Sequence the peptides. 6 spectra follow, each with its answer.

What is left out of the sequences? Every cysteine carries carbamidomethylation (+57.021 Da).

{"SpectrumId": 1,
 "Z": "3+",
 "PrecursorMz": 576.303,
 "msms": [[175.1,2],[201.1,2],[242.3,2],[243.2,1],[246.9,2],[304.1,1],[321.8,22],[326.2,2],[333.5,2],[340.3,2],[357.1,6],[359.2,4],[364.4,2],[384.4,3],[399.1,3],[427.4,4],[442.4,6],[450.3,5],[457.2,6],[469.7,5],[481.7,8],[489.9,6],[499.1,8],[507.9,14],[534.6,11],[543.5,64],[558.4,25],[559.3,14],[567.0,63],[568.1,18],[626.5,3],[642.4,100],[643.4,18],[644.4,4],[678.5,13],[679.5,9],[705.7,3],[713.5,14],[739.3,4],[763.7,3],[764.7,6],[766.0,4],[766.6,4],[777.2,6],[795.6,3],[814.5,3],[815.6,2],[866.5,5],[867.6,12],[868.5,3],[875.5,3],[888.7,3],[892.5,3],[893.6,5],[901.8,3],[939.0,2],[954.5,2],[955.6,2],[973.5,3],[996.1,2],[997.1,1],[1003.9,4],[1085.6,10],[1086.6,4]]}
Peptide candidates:
1. AQKEDELSLAPGDVVR: 90%
PTMs: none; Molecular formula: C73H123N21O27; Protein match: Isoform 5 of SH3 domain-containing protein 21 (SH3D21, A4FU49-6); Location: 11-26
Labelled peaks: 175.1 -> y1 | 642.4 -> y6 | 321.8 -> y6^2+ | 713.5 -> y7 | 764.7 -> y14^2+ | 814.5 -> b7 | 507.9 -> b9^2+ | 1085.6 -> b10 | 543.5 -> b10^2+ | 777.2 -> b15^2+ | 499.1 -> b9-18^2+ | 534.6 -> b10-18^2+ | 643.4 -> y6 iso1 | 815.6 -> b7 iso1 | 1086.6 -> b10 iso1

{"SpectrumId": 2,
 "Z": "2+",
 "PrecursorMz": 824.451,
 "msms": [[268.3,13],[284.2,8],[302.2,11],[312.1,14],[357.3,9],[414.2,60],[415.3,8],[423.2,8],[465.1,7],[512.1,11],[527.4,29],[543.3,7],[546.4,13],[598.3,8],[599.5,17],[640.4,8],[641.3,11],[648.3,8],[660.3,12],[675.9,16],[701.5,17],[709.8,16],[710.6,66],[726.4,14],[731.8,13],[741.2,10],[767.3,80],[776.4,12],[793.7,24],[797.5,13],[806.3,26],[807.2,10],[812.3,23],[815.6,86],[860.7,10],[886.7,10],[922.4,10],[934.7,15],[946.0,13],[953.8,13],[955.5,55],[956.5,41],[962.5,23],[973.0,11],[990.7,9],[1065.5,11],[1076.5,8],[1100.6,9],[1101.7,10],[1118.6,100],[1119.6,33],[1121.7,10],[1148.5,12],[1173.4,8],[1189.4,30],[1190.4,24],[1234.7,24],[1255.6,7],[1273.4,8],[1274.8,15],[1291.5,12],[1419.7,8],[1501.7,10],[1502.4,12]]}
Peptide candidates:
1. DLTEAYKTQALGPLK: 99%
PTMs: none; Molecular formula: C74H122N18O24; Protein match: Nuclear receptor corepressor 2 (NCOR2, Q9Y618); Location: 1392-1406
Labelled peaks: 357.3 -> y3 | 414.2 -> y4 | 527.4 -> y5 | 598.3 -> y6 | 726.4 -> y7 | 955.5 -> y9 | 1118.6 -> y10 | 1189.4 -> y11 | 1419.7 -> y13 | 710.6 -> y13^2+ | 767.3 -> y14^2+ | 922.4 -> b8 | 1234.7 -> b11 | 1291.5 -> b12 | 1501.7 -> b14 | 1100.6 -> y10-18 | 312.1 -> b3-18 | 512.1 -> b5-18 | 1273.4 -> b12-18 | 302.2 -> a3 | 815.6 -> p-18^2+ | 415.3 -> y4 iso1 | 956.5 -> y9 iso1 | 1119.6 -> y10 iso1 | 1190.4 -> y11 iso1

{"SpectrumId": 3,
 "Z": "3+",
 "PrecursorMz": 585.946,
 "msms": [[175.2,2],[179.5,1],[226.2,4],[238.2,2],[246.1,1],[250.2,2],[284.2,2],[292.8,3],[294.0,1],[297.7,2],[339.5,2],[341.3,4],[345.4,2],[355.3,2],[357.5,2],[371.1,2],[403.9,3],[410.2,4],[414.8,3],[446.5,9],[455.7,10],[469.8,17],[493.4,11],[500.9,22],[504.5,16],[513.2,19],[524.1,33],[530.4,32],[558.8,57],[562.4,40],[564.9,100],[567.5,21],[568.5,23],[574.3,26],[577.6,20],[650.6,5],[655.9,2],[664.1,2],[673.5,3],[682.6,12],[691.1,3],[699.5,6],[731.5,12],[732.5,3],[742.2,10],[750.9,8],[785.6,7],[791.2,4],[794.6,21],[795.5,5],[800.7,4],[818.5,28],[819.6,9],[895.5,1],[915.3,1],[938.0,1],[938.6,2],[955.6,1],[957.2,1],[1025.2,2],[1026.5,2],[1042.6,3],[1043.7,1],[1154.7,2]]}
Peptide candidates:
1. APSHM(+15.99)SSSHSFPQLAR: 99%
PTMs: oxidation on M5; Molecular formula: C74H114N24O24S; Protein match: Angiomotin-like protein 2 (AMOTL2, Q9Y2J4); Location: 174-189
Labelled peaks: 175.2 -> y1 | 292.8 -> y5^2+ | 731.5 -> y6 | 818.5 -> y7 | 955.6 -> y8 | 1042.6 -> y9 | 564.9 -> y10^2+ | 682.6 -> y12^2+ | 750.9 -> y13^2+ | 500.9 -> y13^3+ | 794.6 -> y14^2+ | 530.4 -> y14^3+ | 562.4 -> y15^3+ | 469.8 -> b9^2+ | 513.2 -> b10^2+ | 699.5 -> b13^2+ | 791.2 -> b15^2+ | 341.3 -> y3-18 | 567.5 -> y5-17 | 673.5 -> y12-18^2+ | 524.1 -> y14-18^3+ | 504.5 -> b14^3+ or b10-18^2+ | 742.2 -> y13-18^2+ or y13-17^2+ | 732.5 -> y6 iso1 | 819.6 -> y7 iso1 | 1043.7 -> y9 iso1

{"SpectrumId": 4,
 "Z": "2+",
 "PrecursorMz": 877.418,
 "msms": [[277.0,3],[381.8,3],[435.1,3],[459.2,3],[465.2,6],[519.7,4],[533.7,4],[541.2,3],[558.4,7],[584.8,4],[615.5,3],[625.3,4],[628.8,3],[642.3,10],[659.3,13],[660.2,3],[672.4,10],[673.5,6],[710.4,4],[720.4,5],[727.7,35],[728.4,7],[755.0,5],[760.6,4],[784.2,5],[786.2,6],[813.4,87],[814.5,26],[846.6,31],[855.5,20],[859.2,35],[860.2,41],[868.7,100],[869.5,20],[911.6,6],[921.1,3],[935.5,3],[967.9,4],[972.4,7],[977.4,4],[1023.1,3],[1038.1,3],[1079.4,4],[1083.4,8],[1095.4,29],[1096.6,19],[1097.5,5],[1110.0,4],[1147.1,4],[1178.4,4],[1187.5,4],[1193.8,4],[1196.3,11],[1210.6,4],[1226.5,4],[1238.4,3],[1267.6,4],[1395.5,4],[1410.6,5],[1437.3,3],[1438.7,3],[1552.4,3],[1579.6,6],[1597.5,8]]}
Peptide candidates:
1. QGDRSDCTYIVLNGR: 99%
PTMs: only the fixed ones; Molecular formula: C71H116N24O26S; Protein match: Patatin-like phospholipase domain-containing protein 6 (PNPLA6, Q8IY17); Location: 659-673
Labelled peaks: 459.2 -> y4 | 558.4 -> y5 | 935.5 -> y8 | 1095.4 -> y9 | 1210.6 -> y10 | 727.7 -> y12^2+ | 813.4 -> y14^2+ | 659.3 -> b6 | 1083.4 -> b9 | 1196.3 -> b10 | 1579.6 -> b14 | 541.2 -> y5-17 | 642.3 -> b6-17 | 1178.4 -> b10-18 | 1267.6 -> a11 | 868.7 -> p-18^2+ | 660.2 -> b6 iso1 | 1096.6 -> y9 iso1

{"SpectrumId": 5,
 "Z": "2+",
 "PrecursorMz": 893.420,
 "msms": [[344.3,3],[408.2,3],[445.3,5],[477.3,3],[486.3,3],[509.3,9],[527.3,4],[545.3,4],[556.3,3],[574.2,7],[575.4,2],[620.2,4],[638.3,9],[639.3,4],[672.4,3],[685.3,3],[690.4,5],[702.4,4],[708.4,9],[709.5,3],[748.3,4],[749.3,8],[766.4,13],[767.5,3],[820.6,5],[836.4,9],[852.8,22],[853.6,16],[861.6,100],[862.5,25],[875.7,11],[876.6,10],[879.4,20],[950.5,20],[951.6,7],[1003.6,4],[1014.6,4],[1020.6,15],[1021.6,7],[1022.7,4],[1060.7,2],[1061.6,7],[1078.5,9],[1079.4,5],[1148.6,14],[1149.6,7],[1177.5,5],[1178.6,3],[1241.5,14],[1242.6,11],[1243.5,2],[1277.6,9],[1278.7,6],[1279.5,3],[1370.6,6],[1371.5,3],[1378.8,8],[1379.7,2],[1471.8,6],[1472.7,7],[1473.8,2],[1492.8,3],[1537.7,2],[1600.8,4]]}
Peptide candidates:
1. GKETEYQALQETNM(+15.99)K: 99%
PTMs: oxidation on M14; Molecular formula: C74H120N20O29S; Protein match: Thyroid receptor-interacting protein 11 (TRIP11, Q15643); Location: 1474-1488
Labelled peaks: 408.2 -> y3 | 509.3 -> y4 | 638.3 -> y5 | 766.4 -> y6 | 879.4 -> y7 | 950.5 -> y8 | 1078.5 -> y9 | 1241.5 -> y10 | 1370.6 -> y11 | 1471.8 -> y12 | 1600.8 -> y13 | 545.3 -> b5 | 708.4 -> b6 | 836.4 -> b7 | 1020.6 -> b9 | 1148.6 -> b10 | 1277.6 -> b11 | 1378.8 -> b12 | 1492.8 -> b13 | 620.2 -> y5-18 | 748.3 -> y6-18 | 749.3 -> y6-17 | 1060.7 -> y9-18 | 1061.6 -> y9-17 | 527.3 -> b5-18 | 690.4 -> b6-18 | 1003.6 -> b9-17 | 639.3 -> y5 iso1 | 709.5 -> b6 iso1 | 767.5 -> y6 iso1 | 951.6 -> y8 iso1 | 1021.6 -> b9 iso1 | 1079.4 -> y9 iso1 | 1149.6 -> b10 iso1 | 1242.6 -> y10 iso1 | 1278.7 -> b11 iso1 | 1371.5 -> y11 iso1 | 1379.7 -> b12 iso1 | 1472.7 -> y12 iso1

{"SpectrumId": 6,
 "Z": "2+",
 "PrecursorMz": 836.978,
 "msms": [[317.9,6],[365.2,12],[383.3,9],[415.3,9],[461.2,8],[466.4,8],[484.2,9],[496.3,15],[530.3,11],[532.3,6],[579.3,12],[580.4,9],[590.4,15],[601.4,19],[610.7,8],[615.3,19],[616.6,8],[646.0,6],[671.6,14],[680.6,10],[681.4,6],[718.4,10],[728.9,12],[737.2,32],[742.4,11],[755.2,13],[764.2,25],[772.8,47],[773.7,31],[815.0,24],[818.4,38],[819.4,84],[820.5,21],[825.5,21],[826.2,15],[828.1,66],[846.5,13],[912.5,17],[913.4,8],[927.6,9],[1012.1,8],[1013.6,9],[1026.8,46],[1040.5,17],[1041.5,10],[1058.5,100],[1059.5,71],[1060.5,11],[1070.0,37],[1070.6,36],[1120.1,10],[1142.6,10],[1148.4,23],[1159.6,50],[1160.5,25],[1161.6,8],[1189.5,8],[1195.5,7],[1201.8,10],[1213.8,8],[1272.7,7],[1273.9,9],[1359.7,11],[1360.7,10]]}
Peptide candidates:
1. SLLSLTPDKKENLSK: 99%
PTMs: none; Molecular formula: C73H129N19O25; Protein match: Protein FAM83B (FAM83B, Q5T0W9); Location: 777-791
Labelled peaks: 461.2 -> y4 | 590.4 -> y5 | 718.4 -> y6 | 846.5 -> y7 | 1058.5 -> y9 | 1159.6 -> y10 | 1272.7 -> y11 | 1359.7 -> y12 | 680.6 -> y12^2+ | 737.2 -> y13^2+ | 615.3 -> b6 | 1040.5 -> y9-18 | 1142.6 -> y10-17 | 383.3 -> b4-18 | 496.3 -> b5-18 | 1195.5 -> b11-17 | 828.1 -> p-18^2+ | 1041.5 -> y9-18 iso1 | 1059.5 -> y9 iso1 | 1160.5 -> y10 iso1 | 1360.7 -> y12 iso1

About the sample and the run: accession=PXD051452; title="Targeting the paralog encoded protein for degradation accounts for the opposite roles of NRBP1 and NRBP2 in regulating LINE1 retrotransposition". This sample is of Homo sapiens origin. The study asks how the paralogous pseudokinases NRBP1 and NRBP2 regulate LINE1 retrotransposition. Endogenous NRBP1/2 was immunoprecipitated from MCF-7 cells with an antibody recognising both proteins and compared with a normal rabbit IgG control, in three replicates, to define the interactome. Peptides were produced with trypsin as the protease. Fragment m/z values are accurate only to about 0.5.